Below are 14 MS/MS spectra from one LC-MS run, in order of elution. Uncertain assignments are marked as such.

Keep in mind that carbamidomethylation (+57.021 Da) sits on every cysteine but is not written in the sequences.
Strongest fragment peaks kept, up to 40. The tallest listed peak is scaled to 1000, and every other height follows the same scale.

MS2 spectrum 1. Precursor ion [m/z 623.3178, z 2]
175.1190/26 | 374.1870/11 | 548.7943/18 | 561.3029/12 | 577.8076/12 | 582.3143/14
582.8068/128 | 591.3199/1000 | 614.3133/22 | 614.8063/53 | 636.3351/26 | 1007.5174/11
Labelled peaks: y1+ at 175.1190, b9-CH4SO+ at 1007.5174, precursor-CH4SO++ at 591.3199, precursor-H2O++ at 614.3133, precursor-NH3++ at 614.8063
Proposed sequence: RANQM[Oxidation]HGLFR, 0.60; else another sequence or form, 0.40
Neutral mass: 1244.621 Da

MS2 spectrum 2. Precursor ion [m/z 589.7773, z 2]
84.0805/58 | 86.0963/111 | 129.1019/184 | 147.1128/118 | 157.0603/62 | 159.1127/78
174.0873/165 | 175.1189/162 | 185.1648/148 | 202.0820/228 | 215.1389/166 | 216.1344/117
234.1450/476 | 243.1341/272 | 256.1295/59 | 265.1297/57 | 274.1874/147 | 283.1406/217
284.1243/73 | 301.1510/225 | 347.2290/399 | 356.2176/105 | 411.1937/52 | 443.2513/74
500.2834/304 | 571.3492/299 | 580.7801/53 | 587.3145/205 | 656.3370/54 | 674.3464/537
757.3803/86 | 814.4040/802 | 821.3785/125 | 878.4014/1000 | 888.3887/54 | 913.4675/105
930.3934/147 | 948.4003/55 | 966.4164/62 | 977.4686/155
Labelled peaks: y1+ at 175.1189, y2+ at 274.1874, y4+ at 500.2834, y5+ at 587.3145, y6+ at 674.3464, y7+ at 821.3785, y7++ at 411.1937, y8+ at 878.4014, y9+ at 977.4686, b2+ at 202.0820, b3+ at 301.1510, y6-H2O+ at 656.3370, y7-CH4SO+ at 757.3803, y8-CH4SO+ at 814.4040, y9-CH4SO+ at 913.4675, b3-H2O+ at 283.1406, b3-NH3+ at 284.1243, a2+ at 174.0873
Proposed sequence: NSVGM[Oxidation]SSPEVR, 0.99
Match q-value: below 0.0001 | Neutral mass: 1177.540 Da

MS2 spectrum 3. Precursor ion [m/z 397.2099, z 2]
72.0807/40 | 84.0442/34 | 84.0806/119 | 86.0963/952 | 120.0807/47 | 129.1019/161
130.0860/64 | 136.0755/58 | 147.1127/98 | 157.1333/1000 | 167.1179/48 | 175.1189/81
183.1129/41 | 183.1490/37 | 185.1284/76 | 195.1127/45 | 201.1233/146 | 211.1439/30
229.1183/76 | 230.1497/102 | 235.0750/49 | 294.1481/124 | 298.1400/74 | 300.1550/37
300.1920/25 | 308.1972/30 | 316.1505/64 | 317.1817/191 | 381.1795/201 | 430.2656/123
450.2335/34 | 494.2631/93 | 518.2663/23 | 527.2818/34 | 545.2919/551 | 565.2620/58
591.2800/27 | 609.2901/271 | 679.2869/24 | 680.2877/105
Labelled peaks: y1+ at 147.1127, y2+ at 294.1481, y3+ at 381.1795, y4+ at 494.2631, y5+ at 609.2901, b2+ at 185.1284, b3+ at 300.1550, y1-H2O+ at 129.1019, y1-NH3+ at 130.0860, y2-CH4SO+ at 230.1497, y3-CH4SO+ at 317.1817, y4-CH4SO+ at 430.2656, y5-CH4SO+ at 545.2919, y5-H2O+ at 591.2800, b2-H2O+ at 167.1179, a2+ at 157.1333, internal LS-H2O at 183.1129, internal LS at 201.1233, internal ID at 229.1183, internal SM[Oxidation] at 235.0750, internal DLS-H2O at 298.1400, internal DLS at 316.1505, K-NH3 immonium at 84.0806, L/I immonium at 86.0963
Proposed sequence: AIDLSM[Oxidation]K, 0.99
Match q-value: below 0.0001 | Neutral mass: 792.405 Da

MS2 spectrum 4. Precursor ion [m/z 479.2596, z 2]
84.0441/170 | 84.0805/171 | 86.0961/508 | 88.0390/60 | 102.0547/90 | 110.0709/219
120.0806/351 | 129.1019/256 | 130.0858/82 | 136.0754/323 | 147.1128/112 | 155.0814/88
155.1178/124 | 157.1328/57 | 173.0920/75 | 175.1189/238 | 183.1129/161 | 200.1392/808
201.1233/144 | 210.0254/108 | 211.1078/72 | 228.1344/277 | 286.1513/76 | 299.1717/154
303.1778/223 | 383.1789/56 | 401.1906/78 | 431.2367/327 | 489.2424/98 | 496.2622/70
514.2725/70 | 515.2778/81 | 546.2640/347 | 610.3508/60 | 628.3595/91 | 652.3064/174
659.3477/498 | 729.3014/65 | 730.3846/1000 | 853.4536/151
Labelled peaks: y1+ at 175.1189, y2+ at 303.1778, y3+ at 431.2367, y4+ at 546.2640, y5+ at 659.3477, y6+ at 730.3846, b2+ at 228.1344, b3+ at 299.1717, y2-NH3+ at 286.1513, b2-NH3+ at 211.1078, a2+ at 200.1392, Q-NH3 immonium at 84.0441, L/I immonium at 86.0961, D immonium at 88.0390
Proposed sequence: NLAIDQQR, 0.99
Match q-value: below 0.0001 | Neutral mass: 956.505 Da

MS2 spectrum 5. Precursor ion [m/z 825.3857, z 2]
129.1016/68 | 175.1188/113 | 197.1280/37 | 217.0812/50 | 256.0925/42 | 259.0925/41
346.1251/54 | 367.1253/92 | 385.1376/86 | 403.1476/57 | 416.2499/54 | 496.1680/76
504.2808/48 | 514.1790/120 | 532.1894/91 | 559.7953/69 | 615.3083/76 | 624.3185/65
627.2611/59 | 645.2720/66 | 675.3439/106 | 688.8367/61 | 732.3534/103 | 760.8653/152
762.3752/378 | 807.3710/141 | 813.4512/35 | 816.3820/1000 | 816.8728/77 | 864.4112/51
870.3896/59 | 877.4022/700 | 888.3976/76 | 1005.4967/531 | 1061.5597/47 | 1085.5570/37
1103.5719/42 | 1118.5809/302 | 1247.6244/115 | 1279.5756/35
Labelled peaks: y1+ at 175.1188, y4+ at 504.2808, y6+ at 675.3439, y7+ at 762.3752, y8+ at 877.4022, y9+ at 1005.4967, y10+ at 1118.5809, y10++ at 559.7953, y11+ at 1247.6244, y11++ at 624.3185, y12++ at 688.8367, y13++ at 732.3534, y14++ at 760.8653, b4+ at 403.1476, b5+ at 532.1894, b6+ at 645.2720, b8+ at 888.3976, y11-H2O++ at 615.3083, b3-H2O+ at 256.0925, b4-H2O+ at 385.1376, b5-H2O+ at 514.1790, b6-H2O+ at 627.2611, b8-H2O+ at 870.3896, precursor-H2O++ at 816.3820, precursor-NH3++ at 816.8728, internal SE at 217.0812, internal EE at 259.0925, internal SEE at 346.1251
Proposed sequence: EGSEELKDSGNSLER, 0.99
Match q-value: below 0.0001 | Neutral mass: 1648.757 Da

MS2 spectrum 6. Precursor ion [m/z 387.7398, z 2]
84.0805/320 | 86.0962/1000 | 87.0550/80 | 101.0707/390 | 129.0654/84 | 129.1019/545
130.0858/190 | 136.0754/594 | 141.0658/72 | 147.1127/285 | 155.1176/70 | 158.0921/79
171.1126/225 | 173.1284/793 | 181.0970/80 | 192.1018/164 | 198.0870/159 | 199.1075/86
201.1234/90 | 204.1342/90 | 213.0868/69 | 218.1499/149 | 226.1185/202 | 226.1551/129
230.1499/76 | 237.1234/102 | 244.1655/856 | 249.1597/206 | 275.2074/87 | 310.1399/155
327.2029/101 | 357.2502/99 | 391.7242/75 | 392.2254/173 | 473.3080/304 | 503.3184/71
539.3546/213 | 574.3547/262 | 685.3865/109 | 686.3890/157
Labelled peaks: y1+ at 147.1127, y2+ at 218.1499, y5+ at 503.3184, y6+ at 574.3547, b2+ at 201.1234, y1-H2O+ at 129.1019, y1-NH3+ at 130.0858, a2+ at 173.1284, a3+ at 244.1655, K-NH3 immonium at 84.0805, L/I immonium at 86.0962
Proposed sequence: SLATAIAK, 0.95
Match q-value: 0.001 | Neutral mass: 773.465 Da

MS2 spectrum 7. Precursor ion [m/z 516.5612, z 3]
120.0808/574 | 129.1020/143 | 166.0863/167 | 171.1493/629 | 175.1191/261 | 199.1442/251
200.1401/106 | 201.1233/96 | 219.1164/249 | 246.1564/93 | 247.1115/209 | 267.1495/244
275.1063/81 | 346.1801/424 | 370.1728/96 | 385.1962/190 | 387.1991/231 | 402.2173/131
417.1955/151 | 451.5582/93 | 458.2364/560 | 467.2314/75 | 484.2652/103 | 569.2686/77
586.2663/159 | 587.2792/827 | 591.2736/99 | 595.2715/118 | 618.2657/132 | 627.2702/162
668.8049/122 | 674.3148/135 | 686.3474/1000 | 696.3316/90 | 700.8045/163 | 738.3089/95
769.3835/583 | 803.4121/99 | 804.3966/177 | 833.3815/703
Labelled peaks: y1+ at 175.1191, y2+ at 246.1564, y5+ at 591.2736, y6+ at 738.3089, y10++ at 627.2702, y11++ at 700.8045, y6-CH4SO+ at 674.3148, y10-CH4SO++ at 595.2715, y10-H2O++ at 618.2657, y11-CH4SO++ at 668.8049, a2+ at 267.1495, F immonium at 120.0808
Proposed sequence: FFEEEKM[Oxidation]ESEAR, 0.99
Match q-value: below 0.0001 | Neutral mass: 1546.662 Da
Probably co-isolated: VVM[Oxidation]VEAPDR/2 at m/z 516.26, with b2+ at 199.1442, b3+ at 346.1801, y3+ at 387.1991, y4+ at 458.2364, y5+ at 587.2792, y6+ at 686.3474, y7+ at 833.3815

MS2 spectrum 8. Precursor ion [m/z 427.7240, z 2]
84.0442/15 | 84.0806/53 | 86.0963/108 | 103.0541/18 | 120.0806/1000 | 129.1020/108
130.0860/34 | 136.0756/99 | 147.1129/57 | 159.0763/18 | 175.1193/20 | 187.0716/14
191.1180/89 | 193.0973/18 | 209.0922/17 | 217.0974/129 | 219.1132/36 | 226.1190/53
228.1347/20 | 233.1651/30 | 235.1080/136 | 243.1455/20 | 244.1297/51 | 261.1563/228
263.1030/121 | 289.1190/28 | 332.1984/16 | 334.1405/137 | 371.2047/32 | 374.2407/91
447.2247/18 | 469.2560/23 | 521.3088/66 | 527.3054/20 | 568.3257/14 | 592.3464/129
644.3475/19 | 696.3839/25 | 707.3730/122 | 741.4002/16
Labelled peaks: y1+ at 147.1129, y2+ at 261.1563, y3+ at 374.2407, y4+ at 521.3088, y5+ at 592.3464, y6+ at 707.3730, b2+ at 263.1030, b3+ at 334.1405, y1-H2O+ at 129.1020, y1-NH3+ at 130.0860, y2-H2O+ at 243.1455, y2-NH3+ at 244.1297, a2+ at 235.1080, internal DA-CO at 159.0763, internal DA at 187.0716, internal AF-CO at 191.1180, internal AF at 219.1132, internal IN at 228.1347, internal AFI at 332.1984, internal DAFI at 447.2247, K-NH3 immonium at 84.0806, L/I immonium at 86.0963, F immonium at 120.0806
Proposed sequence: FDAFINK, 0.99
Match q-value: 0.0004 | Neutral mass: 853.433 Da

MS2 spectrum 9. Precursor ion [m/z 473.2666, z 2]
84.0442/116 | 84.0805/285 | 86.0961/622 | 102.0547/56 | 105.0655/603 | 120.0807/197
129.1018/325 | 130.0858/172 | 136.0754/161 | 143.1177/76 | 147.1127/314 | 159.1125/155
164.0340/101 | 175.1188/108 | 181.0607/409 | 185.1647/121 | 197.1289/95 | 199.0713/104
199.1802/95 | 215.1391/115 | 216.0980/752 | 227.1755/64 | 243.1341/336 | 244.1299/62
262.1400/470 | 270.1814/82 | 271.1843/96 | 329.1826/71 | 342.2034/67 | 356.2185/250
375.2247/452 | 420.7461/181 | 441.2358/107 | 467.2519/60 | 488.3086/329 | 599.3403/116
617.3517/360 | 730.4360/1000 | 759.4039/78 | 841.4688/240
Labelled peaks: y1+ at 147.1127, y2+ at 262.1400, y3+ at 375.2247, y4+ at 488.3086, y5+ at 617.3517, y6+ at 730.4360, b2+ at 216.0980, b3+ at 329.1826, y1-H2O+ at 129.1018, y1-NH3+ at 130.0858, y2-H2O+ at 244.1299, y5-H2O+ at 599.3403, y7-NH3+ at 841.4688, y7-H2O++ at 420.7461, b2-NH3+ at 199.0713, internal IL-CO at 199.1802, internal LE-CO at 215.1391, internal IL at 227.1755, internal LE at 243.1341, internal ILD at 342.2034, internal LEI at 356.2185, E-H2O immonium at 84.0442, K-NH3 immonium at 84.0805, L/I immonium at 86.0961, E immonium at 102.0547
Proposed sequence: SQLEILDK, 0.99
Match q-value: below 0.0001 | Neutral mass: 944.519 Da

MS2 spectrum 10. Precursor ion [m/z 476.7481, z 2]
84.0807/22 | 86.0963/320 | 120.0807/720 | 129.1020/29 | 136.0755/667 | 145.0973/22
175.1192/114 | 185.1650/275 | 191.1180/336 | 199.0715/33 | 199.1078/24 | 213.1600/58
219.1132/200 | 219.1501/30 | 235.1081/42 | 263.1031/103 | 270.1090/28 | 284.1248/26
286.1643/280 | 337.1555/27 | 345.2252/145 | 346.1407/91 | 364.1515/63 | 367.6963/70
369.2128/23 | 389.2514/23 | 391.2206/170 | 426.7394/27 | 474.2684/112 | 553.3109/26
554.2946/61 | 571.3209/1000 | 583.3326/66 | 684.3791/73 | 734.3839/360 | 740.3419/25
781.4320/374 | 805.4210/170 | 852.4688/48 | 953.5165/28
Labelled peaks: y1+ at 175.1192, y3+ at 345.2252, y4+ at 474.2684, y5+ at 571.3209, y5++ at 286.1643, y6+ at 734.3839, y6++ at 367.6963, y7+ at 805.4210, b2+ at 219.1132, y5-H2O+ at 553.3109, y5-NH3+ at 554.2946, a2+ at 191.1180, internal AY at 235.1081, internal PEG at 284.1248, L/I immonium at 86.0963, F immonium at 120.0807, Y immonium at 136.0755
Proposed sequence: FAYPEGIR, 0.99
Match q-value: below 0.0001 | Neutral mass: 951.482 Da

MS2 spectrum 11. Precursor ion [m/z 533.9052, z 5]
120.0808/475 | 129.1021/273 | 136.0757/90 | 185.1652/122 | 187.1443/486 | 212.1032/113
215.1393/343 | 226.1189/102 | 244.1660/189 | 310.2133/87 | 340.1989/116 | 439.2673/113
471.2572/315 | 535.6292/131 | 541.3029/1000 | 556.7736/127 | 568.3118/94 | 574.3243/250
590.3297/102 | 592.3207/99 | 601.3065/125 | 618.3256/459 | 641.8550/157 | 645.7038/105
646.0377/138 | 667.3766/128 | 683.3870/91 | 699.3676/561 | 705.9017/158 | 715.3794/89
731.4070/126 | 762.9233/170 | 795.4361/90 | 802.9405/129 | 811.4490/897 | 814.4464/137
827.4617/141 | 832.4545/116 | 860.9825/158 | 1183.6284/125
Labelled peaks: y2+ at 244.1660, y6+ at 699.3676, y7+ at 827.4617, y10+ at 1183.6284, y10++ at 592.3207, y11++ at 641.8550, y12++ at 705.9017, y13++ at 762.9233, y14++ at 811.4490, y14+++ at 541.3029, y15++ at 860.9825, y15+++ at 574.3243, y17+++ at 645.7038, b4+ at 471.2572, b5+ at 618.3256, b6+ at 731.4070, b7+ at 832.4545, y1-H2O+ at 129.1021, y14-NH3++ at 802.9405, b2-H2O+ at 226.1189, b7-H2O+ at 814.4464, a5+ at 590.3297, internal IT-CO at 187.1443, internal PN at 212.1032, internal IT at 215.1393, internal LVP at 310.2133, internal PNK at 340.1989, internal VPNK at 439.2673, internal PNKVE at 568.3118, internal PNKVEV at 667.3766, F immonium at 120.0808, y17+++ 13C at 646.0377
Proposed sequence: DKNIFITLVPNKVEVQKPQETPK, 0.99
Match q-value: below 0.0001 | Neutral mass: 2664.490 Da

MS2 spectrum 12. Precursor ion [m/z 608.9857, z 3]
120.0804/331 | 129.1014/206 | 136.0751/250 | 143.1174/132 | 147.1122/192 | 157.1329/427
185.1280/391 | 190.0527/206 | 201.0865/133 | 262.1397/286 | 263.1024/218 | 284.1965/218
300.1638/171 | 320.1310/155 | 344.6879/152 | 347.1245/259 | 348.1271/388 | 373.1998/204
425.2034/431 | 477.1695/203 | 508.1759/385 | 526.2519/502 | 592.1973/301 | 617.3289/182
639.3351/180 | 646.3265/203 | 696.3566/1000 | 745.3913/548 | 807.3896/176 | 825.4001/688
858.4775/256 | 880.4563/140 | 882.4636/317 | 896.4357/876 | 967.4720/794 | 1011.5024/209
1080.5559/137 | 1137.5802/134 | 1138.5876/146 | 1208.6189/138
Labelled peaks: y1+ at 147.1122, y2+ at 262.1397, y3+ at 425.2034, y4+ at 526.2519, y5+ at 639.3351, y6+ at 696.3566, y7+ at 825.4001, y8+ at 896.4357, y9+ at 967.4720, y10+ at 1080.5559, y11+ at 1137.5802, y12+ at 1208.6189, b2+ at 185.1280, b3+ at 284.1965, b6+ at 617.3289, b8+ at 745.3913, b9+ at 858.4775, y1-H2O+ at 129.1014, y7-H2O+ at 807.3896, a2+ at 157.1329, internal AE at 201.0865, Y immonium at 136.0751, y11+ 13C at 1138.5876
Proposed sequence: LAVVSM[Oxidation]AGLAAEGLTYDK, 0.99
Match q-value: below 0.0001 | Neutral mass: 1823.935 Da

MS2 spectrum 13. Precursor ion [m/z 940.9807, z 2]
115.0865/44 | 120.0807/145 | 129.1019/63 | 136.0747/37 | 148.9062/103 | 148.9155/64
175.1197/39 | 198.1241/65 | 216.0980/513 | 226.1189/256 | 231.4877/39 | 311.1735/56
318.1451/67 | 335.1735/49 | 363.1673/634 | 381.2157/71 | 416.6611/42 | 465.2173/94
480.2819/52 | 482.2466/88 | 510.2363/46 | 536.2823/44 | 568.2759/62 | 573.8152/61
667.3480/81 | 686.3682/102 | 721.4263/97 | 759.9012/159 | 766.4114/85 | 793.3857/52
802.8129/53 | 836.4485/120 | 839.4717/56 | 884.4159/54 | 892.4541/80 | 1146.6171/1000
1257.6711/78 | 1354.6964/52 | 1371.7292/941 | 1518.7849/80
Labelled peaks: y3+ at 381.2157, y4+ at 480.2819, y7+ at 721.4263, y8+ at 836.4485, y11+ at 1146.6171, y11++ at 573.8152, y13+ at 1371.7292, y13++ at 686.3682, y14+ at 1518.7849, y14++ at 759.9012, b2+ at 216.0980, b3+ at 363.1673, b4+ at 510.2363, y1-H2O+ at 129.1019, y13-NH3+ at 1354.6964, a3+ at 335.1735, internal PQ-CO at 198.1241, internal PQ at 226.1189, internal PNV at 311.1735, internal PQPNV at 536.2823, internal PNVDAA at 568.2759, F immonium at 120.0807
Proposed sequence: TNFFPQPNVDAAVVSFK, 0.99
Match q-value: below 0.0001 | Neutral mass: 1879.947 Da

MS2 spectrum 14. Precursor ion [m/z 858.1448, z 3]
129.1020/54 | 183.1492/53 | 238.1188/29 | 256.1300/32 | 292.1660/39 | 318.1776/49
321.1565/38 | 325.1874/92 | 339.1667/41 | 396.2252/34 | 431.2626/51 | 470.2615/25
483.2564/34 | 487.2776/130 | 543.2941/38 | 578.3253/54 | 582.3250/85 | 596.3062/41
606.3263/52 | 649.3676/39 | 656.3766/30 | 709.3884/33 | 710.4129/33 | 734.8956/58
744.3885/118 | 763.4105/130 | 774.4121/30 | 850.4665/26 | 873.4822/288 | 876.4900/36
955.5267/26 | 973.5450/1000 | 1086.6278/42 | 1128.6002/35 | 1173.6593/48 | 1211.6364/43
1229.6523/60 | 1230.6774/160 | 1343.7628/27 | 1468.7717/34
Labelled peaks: y4+ at 318.1776, y5+ at 431.2626, y6+ at 578.3253, y7+ at 649.3676, y7++ at 325.1874, y8+ at 763.4105, y9+ at 876.4900, y10+ at 973.5450, y10++ at 487.2776, y11+ at 1086.6278, y12+ at 1173.6593, y13+ at 1230.6774, y14+ at 1343.7628, y18++ at 850.4665, b2+ at 292.1660, b7+ at 774.4121, b8+ at 873.4822, b11+ at 1128.6002, b12+ at 1229.6523, y1-H2O+ at 129.1020, b12-H2O+ at 1211.6364, b12-H2O++ at 606.3263, b15-H2O+ at 1468.7717, b15-H2O++ at 734.8956, internal PGT-H2O at 238.1188, internal PGT at 256.1300, internal PINA at 396.2252, internal PGTTL at 470.2615, internal PVQSA at 483.2564, internal PINAF at 543.2941, internal PVQSAV at 582.3250, internal PINAFL at 656.3766
Proposed sequence: YKPVQSAVPGTTLGSIPINAFLGGGK, 0.99
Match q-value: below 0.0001 | Neutral mass: 2571.413 Da

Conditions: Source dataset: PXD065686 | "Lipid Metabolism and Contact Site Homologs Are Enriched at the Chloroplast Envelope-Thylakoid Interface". The sample under study is from Lathyrus oleraceus. The sample: material: chloroplast membrane fraction; extract: sucrose gradient membrane fraction, in-gel tryptic digest. Digested with trypsin. Which instrument? Orbitrap Eclipse.